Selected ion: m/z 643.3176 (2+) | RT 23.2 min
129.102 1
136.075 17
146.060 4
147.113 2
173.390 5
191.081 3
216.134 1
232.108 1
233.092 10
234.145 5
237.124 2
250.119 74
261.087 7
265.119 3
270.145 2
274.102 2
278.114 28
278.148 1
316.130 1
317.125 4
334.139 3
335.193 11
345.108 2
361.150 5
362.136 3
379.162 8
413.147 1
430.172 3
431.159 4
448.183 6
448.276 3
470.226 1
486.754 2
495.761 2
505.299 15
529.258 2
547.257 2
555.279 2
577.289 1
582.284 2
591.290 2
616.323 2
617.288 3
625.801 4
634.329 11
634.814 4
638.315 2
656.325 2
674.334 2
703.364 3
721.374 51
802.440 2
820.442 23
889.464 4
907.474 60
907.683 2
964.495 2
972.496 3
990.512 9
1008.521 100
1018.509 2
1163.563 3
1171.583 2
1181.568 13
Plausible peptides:
1. NYTSVSEGLTSK (prob. 99%)
Mods: none | Formula: C54H88N14O22 | Calculated monoisotopic mass: 1284.6198 Da | Mass error: +0.7 ppm | Intensity explained: 80% | Cleavages seen: 10 of 11 | Protein: Leucine-specific-binding protein (livK, A0A0D8FQH3) | Position in protein: 304-315 | Specificity: one end was not made by the enzyme | Stretches of unproven order: S6-E7
Identified fragments: 1008.521 = y10+, 250.119 = a2+, 907.474 = y9+, 721.374 = y7+, 278.114 = b2+, 820.442 = y8+, 136.075 = immonium Y, 505.299 = y5+, 335.193 = y3+, 990.512 = y10-H2O+, 379.162 = b3+, 261.087 = b2-NH3+, 448.183 = b4-H2O+, 361.150 = b3-H2O+, 234.145 = y2+, 889.464 = y9-H2O+, 362.136 = b3-NH3+, 703.364 = y7-H2O+, 448.276 = y4+, 265.119 = int. YT, 495.761 = y10-H2O++, 147.113 = y1+, 237.124 = int. YT-CO, 274.102 = int. SEG, 1171.583 = y11+, 577.289 = y11-H2O++, 216.134 = y2-H2O+, 129.102 = y1-H2O+

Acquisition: Source organism: Ferrimicrobium acidiphilum DSM 19497. Cleaved with trypsin. Note that the data were acquired on Orbitrap Fusion with HCD fragmentation.